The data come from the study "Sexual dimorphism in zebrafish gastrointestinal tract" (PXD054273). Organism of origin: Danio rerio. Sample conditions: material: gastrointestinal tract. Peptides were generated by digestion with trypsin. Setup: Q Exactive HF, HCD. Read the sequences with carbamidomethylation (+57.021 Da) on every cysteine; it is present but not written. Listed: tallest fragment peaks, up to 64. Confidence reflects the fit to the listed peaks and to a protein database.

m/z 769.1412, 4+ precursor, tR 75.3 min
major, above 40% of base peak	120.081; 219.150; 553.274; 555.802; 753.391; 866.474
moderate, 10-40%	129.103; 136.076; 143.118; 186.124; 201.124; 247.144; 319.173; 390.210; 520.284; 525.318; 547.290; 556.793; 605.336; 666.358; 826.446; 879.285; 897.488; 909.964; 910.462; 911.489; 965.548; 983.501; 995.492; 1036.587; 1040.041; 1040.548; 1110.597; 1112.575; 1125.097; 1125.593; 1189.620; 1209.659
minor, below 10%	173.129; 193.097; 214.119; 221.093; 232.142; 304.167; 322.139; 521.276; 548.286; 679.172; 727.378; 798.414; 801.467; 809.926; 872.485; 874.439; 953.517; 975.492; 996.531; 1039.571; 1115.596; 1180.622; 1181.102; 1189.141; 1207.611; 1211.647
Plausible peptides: {"FVGYTEQGLIFAENFNKDQAYLHQLK": 0.99}
Formula: C143H209N35O41; Matched intensity: 36%; Bonds covered: 12 of 25; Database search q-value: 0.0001; Protein match: MHC class II antigen (mhc2dab, Q8MGW8); Residues: 64-89; Observed mass: 3072.536 Da; Order not fixed by the main ion series: F1-V2, Y4-E6, G8-L9, N14-K17, D18-A20, Y21-L22, H23-K26
Interpreted peaks: {"immonium F": 120.081, "y1-H2O": 129.103, "immonium Y": 136.076, "a2": 219.150, "b2": 247.144, "b3": 304.167, "internal-GYT": 322.139, "y4": 525.318, "y6": 801.467, "y13++": 809.926, "y14++": 874.439, "y15++": 909.964, "y15++ M+1": 910.462, "y16++": 983.501, "b9": 995.492, "y17++": 1040.041, "y17++ M+1": 1040.548, "y9": 1115.596, "y19++": 1125.097, "y19++ M+1": 1125.593, "y20-NH3++": 1180.622, "y20++": 1189.141}